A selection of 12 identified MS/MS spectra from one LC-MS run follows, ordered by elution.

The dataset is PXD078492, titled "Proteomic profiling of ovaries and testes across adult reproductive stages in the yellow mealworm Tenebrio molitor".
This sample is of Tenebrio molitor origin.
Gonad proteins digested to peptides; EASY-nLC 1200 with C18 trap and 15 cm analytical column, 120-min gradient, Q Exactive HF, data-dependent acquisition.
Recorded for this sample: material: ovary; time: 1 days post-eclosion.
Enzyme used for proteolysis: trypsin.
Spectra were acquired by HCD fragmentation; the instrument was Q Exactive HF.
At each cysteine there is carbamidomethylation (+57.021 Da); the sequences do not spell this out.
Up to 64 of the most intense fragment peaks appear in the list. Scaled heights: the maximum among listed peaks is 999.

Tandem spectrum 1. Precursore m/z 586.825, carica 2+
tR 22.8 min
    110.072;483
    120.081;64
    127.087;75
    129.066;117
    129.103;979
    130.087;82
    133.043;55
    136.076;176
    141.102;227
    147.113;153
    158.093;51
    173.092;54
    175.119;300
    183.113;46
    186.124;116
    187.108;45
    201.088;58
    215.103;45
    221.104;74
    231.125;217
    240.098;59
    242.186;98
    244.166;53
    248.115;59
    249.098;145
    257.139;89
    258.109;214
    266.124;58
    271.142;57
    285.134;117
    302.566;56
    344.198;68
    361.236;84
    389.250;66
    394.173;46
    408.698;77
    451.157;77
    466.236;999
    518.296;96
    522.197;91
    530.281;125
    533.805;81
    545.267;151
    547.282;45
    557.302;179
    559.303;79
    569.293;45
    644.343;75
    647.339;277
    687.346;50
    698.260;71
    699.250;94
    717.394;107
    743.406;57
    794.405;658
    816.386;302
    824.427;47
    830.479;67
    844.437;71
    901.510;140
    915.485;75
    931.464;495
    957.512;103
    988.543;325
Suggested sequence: IKHFEETLR
Probability: 0.99
Marked peaks: 110.072 -> imm. H, 120.081 -> imm. F, 158.093 -> y1-NH3, 175.119 -> y1, 242.186 -> b2, 361.236 -> b3-H2O, 389.250 -> y3, 466.236 -> y7²⁺, 518.296 -> y4, 530.281 -> y8²⁺, 647.339 -> y5, 794.405 -> y6, 931.464 -> y7

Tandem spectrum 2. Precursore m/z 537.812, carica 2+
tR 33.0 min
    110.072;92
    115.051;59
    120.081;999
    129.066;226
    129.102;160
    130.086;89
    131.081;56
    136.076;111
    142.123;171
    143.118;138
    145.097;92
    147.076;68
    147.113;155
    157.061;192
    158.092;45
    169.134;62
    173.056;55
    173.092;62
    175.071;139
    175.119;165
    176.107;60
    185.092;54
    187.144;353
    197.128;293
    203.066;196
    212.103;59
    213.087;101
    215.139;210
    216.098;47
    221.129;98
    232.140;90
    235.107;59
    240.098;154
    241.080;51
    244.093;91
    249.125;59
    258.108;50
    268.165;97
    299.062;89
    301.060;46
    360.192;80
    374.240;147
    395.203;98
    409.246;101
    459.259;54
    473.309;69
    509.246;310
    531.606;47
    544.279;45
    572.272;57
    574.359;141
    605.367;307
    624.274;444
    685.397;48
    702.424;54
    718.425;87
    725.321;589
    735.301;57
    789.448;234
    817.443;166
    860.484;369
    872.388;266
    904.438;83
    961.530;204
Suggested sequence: ITASQTVNIK
Probability: 0.99
Marked peaks: 129.102 -> y1-H2O, 130.086 -> y1-NH3, 147.113 -> y1, 187.144 -> a2, 197.128 -> b2-H2O, 215.139 -> b2, 268.165 -> b3-H2O, 374.240 -> y3, 473.309 -> y4, 574.359 -> y5, 789.448 -> y7, 860.484 -> y8, 961.530 -> y9

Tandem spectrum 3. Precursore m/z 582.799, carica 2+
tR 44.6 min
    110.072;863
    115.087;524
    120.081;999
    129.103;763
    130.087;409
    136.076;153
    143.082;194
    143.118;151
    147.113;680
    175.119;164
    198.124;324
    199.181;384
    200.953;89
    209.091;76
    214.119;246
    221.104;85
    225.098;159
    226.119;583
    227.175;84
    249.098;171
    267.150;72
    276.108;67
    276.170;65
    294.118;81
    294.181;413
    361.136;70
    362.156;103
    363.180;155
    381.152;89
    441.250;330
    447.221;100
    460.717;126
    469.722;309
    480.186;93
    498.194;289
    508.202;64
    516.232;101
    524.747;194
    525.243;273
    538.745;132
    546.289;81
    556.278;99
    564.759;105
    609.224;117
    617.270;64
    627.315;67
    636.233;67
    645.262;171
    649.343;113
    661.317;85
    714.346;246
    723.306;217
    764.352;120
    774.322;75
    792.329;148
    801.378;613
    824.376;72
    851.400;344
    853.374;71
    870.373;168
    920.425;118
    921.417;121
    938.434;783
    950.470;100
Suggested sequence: LINYDVNEGK
Probability: 0.99
Marked peaks: 129.103 -> y1-H2O, 130.087 -> y1-NH3, 136.076 -> imm. Y, 147.113 -> y1, 199.181 -> a2, 227.175 -> b2, 447.221 -> y4, 469.722 -> y8²⁺, 546.289 -> y5, 661.317 -> y6, 824.376 -> y7, 920.425 -> y8-H2O, 938.434 -> y8

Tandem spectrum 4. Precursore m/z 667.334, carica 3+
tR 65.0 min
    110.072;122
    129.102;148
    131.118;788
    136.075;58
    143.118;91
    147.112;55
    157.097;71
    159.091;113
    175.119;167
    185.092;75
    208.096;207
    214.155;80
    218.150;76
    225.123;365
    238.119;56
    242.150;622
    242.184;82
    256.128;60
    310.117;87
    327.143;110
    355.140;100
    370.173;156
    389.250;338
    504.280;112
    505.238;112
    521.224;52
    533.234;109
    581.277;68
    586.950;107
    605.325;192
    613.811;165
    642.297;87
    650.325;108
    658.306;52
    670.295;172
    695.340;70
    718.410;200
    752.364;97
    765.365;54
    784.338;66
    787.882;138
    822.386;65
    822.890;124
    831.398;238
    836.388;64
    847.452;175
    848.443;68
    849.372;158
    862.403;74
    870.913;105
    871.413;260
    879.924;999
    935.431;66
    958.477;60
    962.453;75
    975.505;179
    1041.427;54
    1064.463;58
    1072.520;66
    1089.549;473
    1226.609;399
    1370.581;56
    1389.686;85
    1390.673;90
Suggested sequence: LQPSANYHNQELTDLTR
Probability: 0.99
Marked peaks: 110.072 -> imm. H, 136.075 -> imm. Y, 157.097 -> PS-CO internal, 175.119 -> y1, 185.092 -> PS internal, 214.155 -> a2, 225.123 -> b2-NH3, 238.119 -> PSA-H2O internal, 242.150 -> b2, 256.128 -> PSA internal, 370.173 -> PSAN internal, 389.250 -> y3, 504.280 -> y4, 533.234 -> PSANY internal, 586.950 -> y15³⁺, 605.325 -> y5, 613.811 -> y10²⁺, 670.295 -> PSANYH internal, 695.340 -> y11²⁺, 718.410 -> y6, 752.364 -> y12²⁺, 787.882 -> y13²⁺, 822.386 -> y14-H2O²⁺, 822.890 -> y14-NH3²⁺, 831.398 -> y14²⁺, 847.452 -> y7, 870.913 -> y15-H2O²⁺, 871.413 -> y15-NH3²⁺, 879.924 -> y15²⁺, 935.431 -> y16-NH3²⁺, 958.477 -> y8-NH3, 975.505 -> y8, 1072.520 -> y9-NH3, 1089.549 -> y9, 1226.609 -> y10, 1389.686 -> y11

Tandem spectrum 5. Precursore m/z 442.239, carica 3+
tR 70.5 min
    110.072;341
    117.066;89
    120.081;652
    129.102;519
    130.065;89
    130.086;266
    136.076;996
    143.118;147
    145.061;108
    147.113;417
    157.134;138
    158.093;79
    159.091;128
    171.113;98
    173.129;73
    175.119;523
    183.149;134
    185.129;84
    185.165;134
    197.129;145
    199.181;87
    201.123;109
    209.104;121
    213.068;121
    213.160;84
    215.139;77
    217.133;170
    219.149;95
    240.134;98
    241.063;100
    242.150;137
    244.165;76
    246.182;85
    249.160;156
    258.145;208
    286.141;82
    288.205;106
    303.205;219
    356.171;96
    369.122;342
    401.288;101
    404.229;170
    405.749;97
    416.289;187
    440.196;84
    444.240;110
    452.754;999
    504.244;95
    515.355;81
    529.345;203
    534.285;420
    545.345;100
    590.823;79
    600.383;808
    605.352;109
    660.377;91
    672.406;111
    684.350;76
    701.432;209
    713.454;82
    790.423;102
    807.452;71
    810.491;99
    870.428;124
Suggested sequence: SGLYPFSEIRR
Probability: 0.99
Marked peaks: 117.066 -> a2, 120.081 -> imm. F, 136.076 -> imm. Y, 145.061 -> b2, 158.093 -> y1-NH3, 175.119 -> y1, 240.134 -> b3-H2O, 258.145 -> b3, 404.229 -> y6²⁺, 444.240 -> y7-NH3²⁺, 452.754 -> y7²⁺, 534.285 -> y8²⁺, 590.823 -> y9²⁺, 660.377 -> y5, 790.423 -> y6-NH3, 807.452 -> y6

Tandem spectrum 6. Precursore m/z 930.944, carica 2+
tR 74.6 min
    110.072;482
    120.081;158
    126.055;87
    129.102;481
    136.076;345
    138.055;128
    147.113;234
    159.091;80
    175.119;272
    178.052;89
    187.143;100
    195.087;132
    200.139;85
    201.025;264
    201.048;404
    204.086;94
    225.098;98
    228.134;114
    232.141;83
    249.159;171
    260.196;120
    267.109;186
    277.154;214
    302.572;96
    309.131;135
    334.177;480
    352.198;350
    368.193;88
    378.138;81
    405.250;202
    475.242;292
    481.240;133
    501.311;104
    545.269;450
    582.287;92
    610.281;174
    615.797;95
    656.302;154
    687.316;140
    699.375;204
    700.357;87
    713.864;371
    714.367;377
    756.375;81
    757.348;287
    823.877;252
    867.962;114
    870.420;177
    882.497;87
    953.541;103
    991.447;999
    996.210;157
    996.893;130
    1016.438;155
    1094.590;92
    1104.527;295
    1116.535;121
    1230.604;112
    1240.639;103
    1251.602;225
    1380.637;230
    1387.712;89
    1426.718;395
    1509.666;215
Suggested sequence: TLHEEFLPAYDSPEGR
Probability: 0.99
Marked peaks: 110.072 -> imm. H, 120.081 -> imm. F, 136.076 -> imm. Y, 175.119 -> y1, 187.143 -> a2, 232.141 -> y2, 267.109 -> HE internal, 352.198 -> b3, 475.242 -> b8-H2O²⁺, 481.240 -> b4, 545.269 -> y5, 582.287 -> a5, 610.281 -> b5, 757.348 -> b6, 823.877 -> y14²⁺, 870.420 -> b7, 991.447 -> y9, 1104.527 -> y10, 1251.602 -> y11, 1380.637 -> y12, 1509.666 -> y13

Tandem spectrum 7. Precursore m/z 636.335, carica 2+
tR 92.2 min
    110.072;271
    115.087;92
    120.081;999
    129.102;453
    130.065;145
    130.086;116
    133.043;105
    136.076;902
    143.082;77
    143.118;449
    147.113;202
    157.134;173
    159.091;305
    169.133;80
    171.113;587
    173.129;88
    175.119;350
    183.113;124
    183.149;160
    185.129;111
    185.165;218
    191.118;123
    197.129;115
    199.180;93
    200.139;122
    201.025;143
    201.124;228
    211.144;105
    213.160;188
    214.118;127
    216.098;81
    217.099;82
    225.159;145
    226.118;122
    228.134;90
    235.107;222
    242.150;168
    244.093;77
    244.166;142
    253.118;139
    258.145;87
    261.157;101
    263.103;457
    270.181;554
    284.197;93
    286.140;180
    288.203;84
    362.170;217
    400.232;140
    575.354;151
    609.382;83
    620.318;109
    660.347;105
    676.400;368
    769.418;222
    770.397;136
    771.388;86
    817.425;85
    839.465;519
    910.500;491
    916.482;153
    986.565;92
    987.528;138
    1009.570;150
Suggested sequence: FDVAYTSVLTR
Probability: 0.99
Marked peaks: 120.081 -> imm. F, 136.076 -> imm. Y, 175.119 -> y1, 235.107 -> a2, 263.103 -> b2, 286.140 -> DVA internal, 362.170 -> b3, 575.354 -> y5, 676.400 -> y6, 839.465 -> y7, 910.500 -> y8, 1009.570 -> y9

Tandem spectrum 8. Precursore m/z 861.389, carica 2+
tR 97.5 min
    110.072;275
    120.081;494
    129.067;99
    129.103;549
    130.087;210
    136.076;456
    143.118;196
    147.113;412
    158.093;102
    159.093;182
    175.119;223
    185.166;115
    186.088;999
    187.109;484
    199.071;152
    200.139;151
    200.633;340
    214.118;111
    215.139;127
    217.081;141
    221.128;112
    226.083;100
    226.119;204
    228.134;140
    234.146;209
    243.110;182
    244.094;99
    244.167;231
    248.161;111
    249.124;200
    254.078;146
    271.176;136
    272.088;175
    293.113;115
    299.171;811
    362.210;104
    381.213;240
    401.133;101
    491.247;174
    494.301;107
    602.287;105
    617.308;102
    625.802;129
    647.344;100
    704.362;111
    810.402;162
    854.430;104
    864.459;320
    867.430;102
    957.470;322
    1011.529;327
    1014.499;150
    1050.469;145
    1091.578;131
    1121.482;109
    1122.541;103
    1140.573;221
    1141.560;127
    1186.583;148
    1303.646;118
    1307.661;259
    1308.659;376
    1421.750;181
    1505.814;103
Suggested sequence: DSSEYEFGQNALFSK
Probability: 0.99
Marked peaks: 120.081 -> imm. F, 129.103 -> y1-H2O, 130.087 -> y1-NH3, 136.076 -> imm. Y, 147.113 -> y1, 234.146 -> y2, 272.088 -> b3-H2O, 299.171 -> NAL internal, 381.213 -> y3, 401.133 -> b4-H2O, 494.301 -> y4, 864.459 -> y8, 1011.529 -> y9, 1140.573 -> y10, 1303.646 -> y11

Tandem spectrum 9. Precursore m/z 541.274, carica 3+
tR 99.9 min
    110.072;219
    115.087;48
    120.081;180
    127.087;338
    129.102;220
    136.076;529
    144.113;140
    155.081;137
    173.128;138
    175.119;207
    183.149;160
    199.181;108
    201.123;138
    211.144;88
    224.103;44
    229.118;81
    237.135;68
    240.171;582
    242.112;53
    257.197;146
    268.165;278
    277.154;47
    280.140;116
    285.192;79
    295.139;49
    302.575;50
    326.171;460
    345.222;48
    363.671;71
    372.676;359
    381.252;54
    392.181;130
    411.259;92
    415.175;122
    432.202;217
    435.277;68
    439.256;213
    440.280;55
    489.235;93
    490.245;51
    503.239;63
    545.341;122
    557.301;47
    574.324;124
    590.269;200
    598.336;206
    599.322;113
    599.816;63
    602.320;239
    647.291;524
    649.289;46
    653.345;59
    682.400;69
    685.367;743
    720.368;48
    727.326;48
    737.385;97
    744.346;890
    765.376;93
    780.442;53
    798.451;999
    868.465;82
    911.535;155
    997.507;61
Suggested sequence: PIDLYYLPGSAPCR
Probability: 0.99
Marked peaks: 136.076 -> imm. Y, 175.119 -> y1, 183.149 -> a2, 211.144 -> b2, 224.103 -> PGS-H2O internal, 242.112 -> PGS internal, 268.165 -> LPG internal, 326.171 -> b3, 363.671 -> y7-H2O²⁺, 372.676 -> y7²⁺, 392.181 -> DLY internal, 411.259 -> a4, 415.175 -> y3-NH3, 432.202 -> y3, 439.256 -> b4, 503.239 -> y4, 574.324 -> a5, 590.269 -> y5, 602.320 -> b5, 647.291 -> y6, 727.326 -> y7-NH3, 737.385 -> a6, 744.346 -> y7, 765.376 -> b6

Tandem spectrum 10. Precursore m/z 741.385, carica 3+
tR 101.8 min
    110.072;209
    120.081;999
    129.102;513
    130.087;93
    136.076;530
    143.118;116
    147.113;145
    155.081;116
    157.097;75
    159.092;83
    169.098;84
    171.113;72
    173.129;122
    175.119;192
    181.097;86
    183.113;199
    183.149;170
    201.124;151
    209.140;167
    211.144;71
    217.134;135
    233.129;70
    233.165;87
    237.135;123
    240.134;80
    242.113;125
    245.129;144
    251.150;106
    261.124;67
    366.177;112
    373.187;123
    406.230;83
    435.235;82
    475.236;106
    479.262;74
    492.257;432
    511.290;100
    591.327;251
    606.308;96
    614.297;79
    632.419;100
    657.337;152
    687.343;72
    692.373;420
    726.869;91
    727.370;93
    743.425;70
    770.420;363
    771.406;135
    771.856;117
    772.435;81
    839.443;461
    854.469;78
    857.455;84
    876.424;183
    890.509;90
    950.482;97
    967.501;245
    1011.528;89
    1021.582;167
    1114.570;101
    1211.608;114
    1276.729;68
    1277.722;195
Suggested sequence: YKDIHIPGSPFQFTVGPYR
Probability: 0.98
Marked peaks: 110.072 -> imm. H, 120.081 -> imm. F, 129.102 -> VG-CO internal, 136.076 -> imm. Y, 155.081 -> PG internal, 157.097 -> VG internal, 173.129 -> TV-CO internal, 175.119 -> y1, 183.113 -> TV-H2O internal, 183.149 -> IP-CO internal, 201.124 -> TV internal, 211.144 -> IP internal, 217.134 -> PF-CO internal, 233.129 -> PY-CO internal, 242.113 -> PGS internal, 245.129 -> PF internal, 251.150 -> IH internal, 261.124 -> PY internal, 366.177 -> DIH internal, 373.187 -> PFQ internal, 435.235 -> y3, 479.262 -> DIHI internal, 492.257 -> y4, 591.327 -> y5, 614.297 -> PGSPFQ internal, 657.337 -> b5, 692.373 -> y6, 726.869 -> y13²⁺, 727.370 -> y13²⁺ M+1, 770.420 -> b6, 839.443 -> y7, 950.482 -> y8-NH3, 967.501 -> y8, 1011.528 -> b9, 1114.570 -> y9

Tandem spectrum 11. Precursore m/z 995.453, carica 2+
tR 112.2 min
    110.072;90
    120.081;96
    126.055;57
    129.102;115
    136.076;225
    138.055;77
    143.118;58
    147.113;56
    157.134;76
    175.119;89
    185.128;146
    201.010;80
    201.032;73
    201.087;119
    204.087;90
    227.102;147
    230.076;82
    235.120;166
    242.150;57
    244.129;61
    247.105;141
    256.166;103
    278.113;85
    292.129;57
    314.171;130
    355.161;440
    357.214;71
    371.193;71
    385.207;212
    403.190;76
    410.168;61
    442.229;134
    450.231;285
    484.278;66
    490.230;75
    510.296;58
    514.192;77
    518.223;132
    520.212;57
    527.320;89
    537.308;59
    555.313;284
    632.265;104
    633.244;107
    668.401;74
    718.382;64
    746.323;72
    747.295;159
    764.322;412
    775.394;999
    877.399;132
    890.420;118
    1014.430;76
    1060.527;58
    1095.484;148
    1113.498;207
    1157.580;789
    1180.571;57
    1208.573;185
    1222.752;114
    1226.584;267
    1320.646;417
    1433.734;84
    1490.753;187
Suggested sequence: HPWDDISYVLPEQYNN
Probability: 0.90
Marked peaks: 110.072 -> imm. H, 136.076 -> imm. Y, 230.076 -> y2-NH3, 235.120 -> b2, 247.105 -> y2, 355.161 -> PEQ internal, 403.190 -> b3-H2O, 410.168 -> y3, 514.192 -> PWDD internal, 518.223 -> b4-H2O, 520.212 -> y4-H2O, 632.265 -> PEQYN internal, 633.244 -> b5-H2O, 746.323 -> b6-H2O, 747.295 -> y6-NH3, 764.322 -> b6, 877.399 -> y7, 1014.430 -> b8, 1095.484 -> b9-H2O, 1113.498 -> b9, 1208.573 -> b10-H2O, 1226.584 -> b10
Probably co-isolated: AIAELGIYPAVDPLDSTSR [z=2] - 175.119 -> y1, 185.128 -> b2, 256.166 -> b3, 385.207 -> b4, 450.231 -> y4, 555.313 -> b6, 668.401 -> b7, 775.394 -> y7, 890.420 -> y8, 1060.527 -> y10, 1157.580 -> y11, 1320.646 -> y12, 1433.734 -> y13, 1490.753 -> y14

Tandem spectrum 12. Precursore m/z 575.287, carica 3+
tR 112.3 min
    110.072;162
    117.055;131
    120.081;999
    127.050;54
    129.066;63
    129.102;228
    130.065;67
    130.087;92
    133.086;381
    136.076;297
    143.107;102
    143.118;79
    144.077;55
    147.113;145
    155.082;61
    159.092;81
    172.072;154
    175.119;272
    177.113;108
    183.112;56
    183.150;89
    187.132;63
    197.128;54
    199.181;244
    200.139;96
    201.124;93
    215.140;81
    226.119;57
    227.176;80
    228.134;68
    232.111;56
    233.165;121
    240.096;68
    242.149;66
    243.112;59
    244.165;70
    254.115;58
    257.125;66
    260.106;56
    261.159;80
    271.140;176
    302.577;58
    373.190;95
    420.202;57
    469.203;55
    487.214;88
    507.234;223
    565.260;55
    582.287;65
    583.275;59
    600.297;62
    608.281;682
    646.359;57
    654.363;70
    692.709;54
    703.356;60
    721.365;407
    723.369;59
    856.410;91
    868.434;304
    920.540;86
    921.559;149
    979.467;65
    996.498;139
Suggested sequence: NGVDTLQQFLTSNMR
Probability: 0.99
Marked peaks: 120.081 -> imm. F, 144.077 -> a2, 172.072 -> b2, 175.119 -> y1, 197.128 -> TL-H2O internal, 215.140 -> TL internal, 233.165 -> FL-CO internal, 242.149 -> LQ internal, 254.115 -> b3-NH3, 257.125 -> QQ internal, 261.159 -> FL internal, 271.140 -> b3, 420.202 -> y3, 469.203 -> b5-H2O, 487.214 -> b5, 507.234 -> y4, 582.287 -> b6-H2O, 583.275 -> b6-NH3, 600.297 -> b6, 608.281 -> y5, 703.356 -> y6-H2O, 721.365 -> y6, 856.410 -> b8, 868.434 -> y7, 979.467 -> y8-NH3, 996.498 -> y8